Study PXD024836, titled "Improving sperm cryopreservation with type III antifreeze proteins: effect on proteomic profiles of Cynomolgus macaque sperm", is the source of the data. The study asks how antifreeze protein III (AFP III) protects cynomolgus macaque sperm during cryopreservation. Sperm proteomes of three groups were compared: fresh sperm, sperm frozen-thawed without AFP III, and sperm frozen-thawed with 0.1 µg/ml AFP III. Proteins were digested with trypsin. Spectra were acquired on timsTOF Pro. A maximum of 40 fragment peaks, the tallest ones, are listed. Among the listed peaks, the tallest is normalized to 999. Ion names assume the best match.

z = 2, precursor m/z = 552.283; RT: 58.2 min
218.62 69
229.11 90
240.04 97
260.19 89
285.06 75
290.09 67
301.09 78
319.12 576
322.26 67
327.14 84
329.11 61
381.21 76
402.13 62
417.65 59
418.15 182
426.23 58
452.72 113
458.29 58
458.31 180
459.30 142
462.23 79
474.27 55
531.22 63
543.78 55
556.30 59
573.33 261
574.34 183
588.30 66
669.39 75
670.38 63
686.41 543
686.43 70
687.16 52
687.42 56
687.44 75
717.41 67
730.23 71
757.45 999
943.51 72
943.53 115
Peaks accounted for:
757.45,y(7)
319.12,a(2)
573.33,y(5)
418.15,b(3)
458.31,y(4)
943.53,y(8)
229.11,int. LD
669.39,y(6)-NH3
686.43,y(6)
531.22,b(4)
556.30,y(5)-NH3
543.78,p-NH3 2+
First choice: C[Carbamidomethyl]WALDGLLR [0.99]
PTMs: carbamidomethylation on C1 | Formula: C49H78N14O13S | Theoretical neutral mass: 1102.5593 Da | Matched intensity: 51% | Neutral mass: 1102.551 Da | Cleavage: one end was not made by the enzyme | Residues whose order the peaks leave open: G6-R9